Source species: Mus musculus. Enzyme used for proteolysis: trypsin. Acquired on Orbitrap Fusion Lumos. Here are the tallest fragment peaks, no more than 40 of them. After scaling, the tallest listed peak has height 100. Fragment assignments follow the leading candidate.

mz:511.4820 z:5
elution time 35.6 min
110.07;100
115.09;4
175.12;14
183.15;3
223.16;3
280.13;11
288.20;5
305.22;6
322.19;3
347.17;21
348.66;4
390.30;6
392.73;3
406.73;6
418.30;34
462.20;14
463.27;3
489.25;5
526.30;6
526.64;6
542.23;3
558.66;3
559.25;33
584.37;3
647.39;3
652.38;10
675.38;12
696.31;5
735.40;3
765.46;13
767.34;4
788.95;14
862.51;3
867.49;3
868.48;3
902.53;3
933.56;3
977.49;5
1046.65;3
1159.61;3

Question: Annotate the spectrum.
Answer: 175.12 [y1 +R], 347.17 [y3 +GD], 462.20 [y4 +D], 559.25 [y5 +P], 280.13 [y5++], 696.31 [y6 +H], 348.66 [y6++], 767.34 [y7 +A], 977.49 [y9 +PL], 489.25 [y9++], 418.30 [b1 +[TMTpro]-L], 675.38 [b3 +PC[Carbamidomethyl]], 406.73 [b4++ +H], 463.27 [b5++ +L], 788.95 [b11++], 526.30 [b11+++], 558.66 [b12+++ +P], 542.23 [y5-NH3], 390.30 [a1], 647.39 [a3], 322.19 [internal-HLA], 110.07 [immonium H], 305.22 [tag ion], 526.64 [b11+++ M+1]

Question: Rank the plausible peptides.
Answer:
  [TMTpro]-LPC[Carbamidomethyl]HLAVRPLDPLAHPDGDR (confident, 99%)

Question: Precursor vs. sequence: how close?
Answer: Calc. m/z 511.4794, error +5.1 ppm.

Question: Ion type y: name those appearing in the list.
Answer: y1, y3, y4, y5, y6, y7 and y9.